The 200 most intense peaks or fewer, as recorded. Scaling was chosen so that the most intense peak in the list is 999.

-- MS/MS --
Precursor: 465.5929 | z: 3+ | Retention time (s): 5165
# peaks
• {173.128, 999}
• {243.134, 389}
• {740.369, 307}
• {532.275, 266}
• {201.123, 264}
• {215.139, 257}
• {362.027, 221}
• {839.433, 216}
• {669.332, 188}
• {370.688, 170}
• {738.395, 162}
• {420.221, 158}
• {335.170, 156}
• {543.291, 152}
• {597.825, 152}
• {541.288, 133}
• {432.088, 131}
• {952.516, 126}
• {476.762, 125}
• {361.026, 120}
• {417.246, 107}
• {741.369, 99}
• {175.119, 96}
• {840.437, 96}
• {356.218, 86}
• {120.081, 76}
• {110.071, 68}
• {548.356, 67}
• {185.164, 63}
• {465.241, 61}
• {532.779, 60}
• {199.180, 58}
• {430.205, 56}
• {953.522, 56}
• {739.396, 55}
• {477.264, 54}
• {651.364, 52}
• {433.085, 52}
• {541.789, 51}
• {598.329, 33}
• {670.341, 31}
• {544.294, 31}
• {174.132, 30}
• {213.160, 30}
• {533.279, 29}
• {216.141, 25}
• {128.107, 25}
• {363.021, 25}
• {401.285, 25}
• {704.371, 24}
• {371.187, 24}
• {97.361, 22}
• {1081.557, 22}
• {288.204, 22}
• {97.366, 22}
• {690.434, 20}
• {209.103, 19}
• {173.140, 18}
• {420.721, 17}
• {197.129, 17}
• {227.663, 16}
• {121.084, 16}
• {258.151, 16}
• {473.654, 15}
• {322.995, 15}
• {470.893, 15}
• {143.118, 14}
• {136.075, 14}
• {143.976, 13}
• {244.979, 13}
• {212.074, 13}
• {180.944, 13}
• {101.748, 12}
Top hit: SLIEIVAHDIER [near certain, 99%]
Mods: none
Chemical formula: C61H103N17O20
Precursor error: +0.2 ppm
Backbone bonds with an ion: 9 of 11
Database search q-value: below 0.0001
Species: Paracoccus denitrificans
Neutral mass: 1393.757 Da
Interpreted peaks: 175.119 y1, 417.246 y3, 532.275 y4, 669.332 y5, 335.170 y5++, 740.369 y6, 370.688 y6++, 839.433 y7, 420.221 y7++, 952.516 y8, 476.762 y8++, 1081.557 y9, 541.288 y9++, 597.825 y10++, 201.123 b2, 173.128 a2, 185.164 int. IV-CO, 209.103 int. AH, 213.160 int. IV, 215.139 int. IE-CO, 243.134 int. IE, 356.218 int. LIE, 110.071 H immonium, 174.132 a2 M+1, 216.141 int. IE-CO M+1, 371.187 y6++ M+1, 420.721 y7++ M+1, 477.264 y8++ M+1, 533.279 y4 M+1, 541.789 y9++ M+1, 598.329 y10++ M+1, 670.341 y5 M+1, 741.369 y6 M+1, 840.437 y7 M+1, 953.522 y8 M+1

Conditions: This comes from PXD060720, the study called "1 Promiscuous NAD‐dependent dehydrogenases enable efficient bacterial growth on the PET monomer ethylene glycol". The sample analysed here came from Paracoccus denitrificans SD1. Recorded for this sample: material: cells. Cleavage enzyme: trypsin. These are HCD spectra acquired on Orbitrap Exploris 480.